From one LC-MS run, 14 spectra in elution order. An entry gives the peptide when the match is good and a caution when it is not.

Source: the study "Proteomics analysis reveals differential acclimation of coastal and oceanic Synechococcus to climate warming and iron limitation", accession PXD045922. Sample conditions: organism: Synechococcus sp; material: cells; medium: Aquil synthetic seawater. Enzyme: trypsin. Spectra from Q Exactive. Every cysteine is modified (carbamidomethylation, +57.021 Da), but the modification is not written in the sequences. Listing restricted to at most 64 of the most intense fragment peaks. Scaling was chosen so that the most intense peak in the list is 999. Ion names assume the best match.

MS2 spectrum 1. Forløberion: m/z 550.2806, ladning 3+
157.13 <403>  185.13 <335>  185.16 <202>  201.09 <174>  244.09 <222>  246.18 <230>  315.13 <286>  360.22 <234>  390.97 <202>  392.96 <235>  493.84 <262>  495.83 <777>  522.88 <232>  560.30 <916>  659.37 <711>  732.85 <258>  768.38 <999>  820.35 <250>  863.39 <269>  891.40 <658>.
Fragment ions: 246.18 = y2, 360.22 = y3, 560.30 = y5, 659.37 = y6, 732.85 = y15(2+), 768.38 = y16(2+), 185.13 = b2, 820.35 = b9, 891.40 = b10, 157.13 = a2, 863.39 = a10, 201.09 = int. AE, 244.09 = int. EN, 315.13 = int. AEN
Suggested sequence: IAENAGANGAVVAENVK plus a sodium ion in place of a proton (+21.982 Da), site not determined
Posterior probability: 90%

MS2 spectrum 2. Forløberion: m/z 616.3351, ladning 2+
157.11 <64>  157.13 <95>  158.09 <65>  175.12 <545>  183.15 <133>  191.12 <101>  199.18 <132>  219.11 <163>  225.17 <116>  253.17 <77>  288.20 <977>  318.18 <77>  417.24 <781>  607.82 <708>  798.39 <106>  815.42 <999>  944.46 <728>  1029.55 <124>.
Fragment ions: 175.12 = y1, 288.20 = y2, 417.24 = y3, 815.42 = b7, 944.46 = b8, 157.11 = y1-H2O, 158.09 = y1-NH3, 253.17 = b2-NH3, 798.39 = b7-NH3, 607.82 = p-NH3(2+)
Suggested sequence: RITEVTDELR
Posterior probability: 80%
Alternative assignments: something unlisted, probability 20%

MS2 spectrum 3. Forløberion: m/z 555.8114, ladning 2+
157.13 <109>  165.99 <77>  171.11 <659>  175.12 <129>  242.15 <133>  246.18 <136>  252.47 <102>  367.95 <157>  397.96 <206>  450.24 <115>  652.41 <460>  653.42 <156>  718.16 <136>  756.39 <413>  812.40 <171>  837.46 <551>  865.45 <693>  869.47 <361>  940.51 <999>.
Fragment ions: 246.18 = y2, 756.39 = y6, 869.47 = y7, 940.51 = y8, 171.11 = b2, 242.15 = b3, 865.45 = b8
Suggested sequence: AVALVYPEVK with a sodium ion in place of a proton (+21.982 Da); the site is not settled
Posterior probability: 40%
Alternative assignments: something unlisted, probability 60%

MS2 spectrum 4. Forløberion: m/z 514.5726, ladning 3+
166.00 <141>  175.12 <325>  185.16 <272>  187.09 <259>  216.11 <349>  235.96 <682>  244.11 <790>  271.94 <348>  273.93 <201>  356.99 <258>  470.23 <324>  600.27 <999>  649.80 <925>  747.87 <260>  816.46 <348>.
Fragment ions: 175.12 = y1, 470.23 = y8(2+), 600.27 = y10(2+), 649.80 = y11(2+), 244.11 = b2, 216.11 = a2
Suggested sequence: GWVMEPVEQTTSR with a sodium ion in place of a proton (+21.982 Da) (unlocalised)
Posterior probability: 40%
Alternative assignments: something unlisted, probability 60%

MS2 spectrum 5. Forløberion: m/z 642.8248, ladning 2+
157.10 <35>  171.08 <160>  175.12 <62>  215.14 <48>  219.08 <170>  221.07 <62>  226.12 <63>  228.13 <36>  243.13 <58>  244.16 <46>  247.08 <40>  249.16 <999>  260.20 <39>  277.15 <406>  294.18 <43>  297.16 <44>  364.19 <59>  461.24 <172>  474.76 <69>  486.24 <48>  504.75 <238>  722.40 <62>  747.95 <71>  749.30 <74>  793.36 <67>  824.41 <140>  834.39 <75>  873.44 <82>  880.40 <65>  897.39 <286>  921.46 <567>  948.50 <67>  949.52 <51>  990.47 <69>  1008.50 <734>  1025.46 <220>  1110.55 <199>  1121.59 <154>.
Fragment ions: 260.20 = y2, 824.41 = y7, 921.46 = y8, 1008.50 = y9, 504.75 = y9(2+), 1121.59 = y10, 277.15 = b2, 364.19 = b3, 461.24 = b4, 897.39 = b8, 1025.46 = b9, 249.16 = a2
Suggested sequence: YLSPGELDQIK and a sodium ion in place of a proton (+21.982 Da), position not fixed by the fragments
Posterior probability: 90%

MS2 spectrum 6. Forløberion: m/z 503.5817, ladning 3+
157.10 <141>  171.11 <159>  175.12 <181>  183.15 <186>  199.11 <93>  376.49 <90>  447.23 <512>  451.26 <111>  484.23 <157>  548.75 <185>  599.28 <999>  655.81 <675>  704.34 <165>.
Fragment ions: 175.12 = y1, 447.23 = y4, 548.75 = y11(2+), 599.28 = y12(2+), 655.81 = y13(2+), 199.11 = b2, 171.11 = a2
Suggested sequence: TPLTEAVAAADSQGR with a sodium ion in place of a proton (+21.982 Da) (unlocalised)
Posterior probability: 40%
Alternative assignments: something unlisted, probability 60%

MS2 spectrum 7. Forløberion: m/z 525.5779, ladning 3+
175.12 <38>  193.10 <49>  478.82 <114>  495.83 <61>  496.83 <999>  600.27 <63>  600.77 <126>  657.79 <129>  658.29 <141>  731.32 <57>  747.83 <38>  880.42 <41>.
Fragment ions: 175.12 = y1, 600.27 = y11(2+), 657.79 = y12(2+), 731.32 = y13(2+), 658.29 = y12(2+) 13C
Suggested sequence: IFDFQTPETAGGNR and a sodium ion in place of a proton (+21.982 Da), position not fixed by the fragments
Posterior probability: 40%
Alternative assignments: something unlisted, probability 60%

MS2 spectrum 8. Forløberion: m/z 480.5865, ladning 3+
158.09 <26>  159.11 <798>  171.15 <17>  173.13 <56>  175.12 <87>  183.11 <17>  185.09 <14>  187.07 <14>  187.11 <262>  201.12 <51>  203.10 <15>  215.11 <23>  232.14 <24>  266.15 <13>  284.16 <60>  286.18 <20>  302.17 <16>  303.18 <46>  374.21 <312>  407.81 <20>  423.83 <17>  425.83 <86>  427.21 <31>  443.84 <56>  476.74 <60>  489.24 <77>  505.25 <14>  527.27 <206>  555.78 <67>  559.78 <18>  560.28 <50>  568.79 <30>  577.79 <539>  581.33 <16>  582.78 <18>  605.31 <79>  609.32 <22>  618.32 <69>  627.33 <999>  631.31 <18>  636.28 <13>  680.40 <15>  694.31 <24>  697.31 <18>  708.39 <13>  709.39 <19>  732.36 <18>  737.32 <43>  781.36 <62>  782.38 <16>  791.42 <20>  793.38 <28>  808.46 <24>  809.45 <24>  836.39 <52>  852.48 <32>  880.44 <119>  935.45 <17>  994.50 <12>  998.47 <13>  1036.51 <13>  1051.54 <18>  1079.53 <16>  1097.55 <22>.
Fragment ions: none
Suggested sequence: no reliable match

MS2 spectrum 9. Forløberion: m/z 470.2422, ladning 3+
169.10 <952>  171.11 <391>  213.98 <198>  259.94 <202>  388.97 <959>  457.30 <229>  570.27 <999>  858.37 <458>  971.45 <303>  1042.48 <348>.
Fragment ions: 858.37 = y8, 971.45 = y9, 1042.48 = y10, 570.27 = y11(2+), 171.11 = b2, 169.10 = int. PA
Suggested sequence: GLVPAIEAADAMTK + a sodium ion in place of a proton (+21.982 Da) (site open)
Posterior probability: 40%
Alternative assignments: something unlisted, probability 60%

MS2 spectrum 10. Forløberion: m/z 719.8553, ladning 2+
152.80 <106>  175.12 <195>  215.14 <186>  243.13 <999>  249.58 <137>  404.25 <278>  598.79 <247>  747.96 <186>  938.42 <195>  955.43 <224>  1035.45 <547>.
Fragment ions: 404.25 = y4, 955.43 = y9, 598.79 = y11(2+), 243.13 = b2, 1035.45 = b9, 215.14 = a2
Suggested sequence: LEIQDIADDIGSK + a sodium ion in place of a proton (+21.982 Da) (site open)
Posterior probability: 40%
Alternative assignments: something unlisted, probability 60%

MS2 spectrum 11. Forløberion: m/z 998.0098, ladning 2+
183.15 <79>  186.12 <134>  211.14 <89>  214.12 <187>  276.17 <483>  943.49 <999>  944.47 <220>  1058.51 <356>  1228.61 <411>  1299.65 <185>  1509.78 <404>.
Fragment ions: 276.17 = y2, 943.49 = y8, 1058.51 = y9, 1228.61 = y11, 1299.65 = y12, 1509.78 = y14, 214.12 = b2, 186.12 = a2, 183.15 = int. PL-CO, 211.14 = int. PL
Suggested sequence: NVTGNPLAGIDPNEIVDTR
Posterior probability: 90%

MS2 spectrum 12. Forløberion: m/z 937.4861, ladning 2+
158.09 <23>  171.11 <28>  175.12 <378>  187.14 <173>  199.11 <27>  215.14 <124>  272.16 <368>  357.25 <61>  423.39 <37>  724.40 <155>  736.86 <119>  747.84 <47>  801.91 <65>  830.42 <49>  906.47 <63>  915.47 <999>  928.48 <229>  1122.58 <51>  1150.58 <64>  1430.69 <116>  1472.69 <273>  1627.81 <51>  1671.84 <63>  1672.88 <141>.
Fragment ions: 175.12 = y1, 724.40 = y6, 801.91 = y14(2+), 830.42 = y15(2+), 215.14 = b2, 272.16 = b3, 1150.58 = b11, 158.09 = y1-NH3, 1472.69 = y13-NH3, 736.86 = y13-NH3(2+), 187.14 = a2, 1122.58 = a11, 928.48 = p-H2O(2+), 171.11 = int. LG, 199.11 = int. PT
Suggested sequence: TLGLPTGPYVEALTYTR with a sodium ion in place of a proton (+21.982 Da) (unlocalised)
Posterior probability: 40%
Alternative assignments: something unlisted, probability 60%

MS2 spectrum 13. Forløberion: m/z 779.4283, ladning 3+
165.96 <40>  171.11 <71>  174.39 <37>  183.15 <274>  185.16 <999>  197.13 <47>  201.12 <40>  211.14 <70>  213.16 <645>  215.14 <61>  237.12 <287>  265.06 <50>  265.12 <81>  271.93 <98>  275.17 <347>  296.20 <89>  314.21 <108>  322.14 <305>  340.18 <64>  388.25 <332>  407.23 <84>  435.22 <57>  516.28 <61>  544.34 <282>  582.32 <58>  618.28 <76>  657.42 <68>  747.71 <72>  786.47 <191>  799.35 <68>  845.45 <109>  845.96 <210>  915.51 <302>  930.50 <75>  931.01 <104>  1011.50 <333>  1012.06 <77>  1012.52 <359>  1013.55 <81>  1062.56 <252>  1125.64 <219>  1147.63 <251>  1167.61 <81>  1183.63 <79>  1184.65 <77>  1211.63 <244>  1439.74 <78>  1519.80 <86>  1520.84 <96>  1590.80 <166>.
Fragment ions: 275.17 = y3, 388.25 = y4, 544.34 = y6, 657.42 = y7, 786.47 = y8, 915.51 = y9, 1125.64 = y11, 1519.80 = y15, 845.45 = y17(2+), 930.50 = y19(2+), 1062.56 = y21(2+), 213.16 = b2, 314.21 = b3, 1011.50 = b10, 1211.63 = b12, 201.12 = y2-NH3, 296.20 = b3-H2O, 516.28 = b5-H2O, 185.16 = a2, 1183.63 = a12, 171.11 = int. GI, 183.15 = int. PI-CO, 211.14 = int. PI, 237.12 = int. TY-CO, 265.12 = int. TY, 322.14 = int. TYG, 340.18 = int. PIE, 435.22 = int. TYGI, 845.96 = y17(2+) 13C
Suggested sequence: LVTYGIVAGDVTPIEEIGVIGAK plus a sodium ion in place of a proton (+21.982 Da), site not determined
Posterior probability: 90%

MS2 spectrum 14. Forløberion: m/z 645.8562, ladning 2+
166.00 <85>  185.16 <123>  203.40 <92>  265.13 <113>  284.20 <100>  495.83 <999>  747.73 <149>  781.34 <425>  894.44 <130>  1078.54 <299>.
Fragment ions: 781.34 = y7, 894.44 = y8, 1078.54 = y10, 284.20 = b3, 185.16 = a2
Suggested sequence: IVALLPFVNPEG with a sodium ion in place of a proton (+21.982 Da); the site is not settled
Posterior probability: 40%
Alternative assignments: something unlisted, probability 60%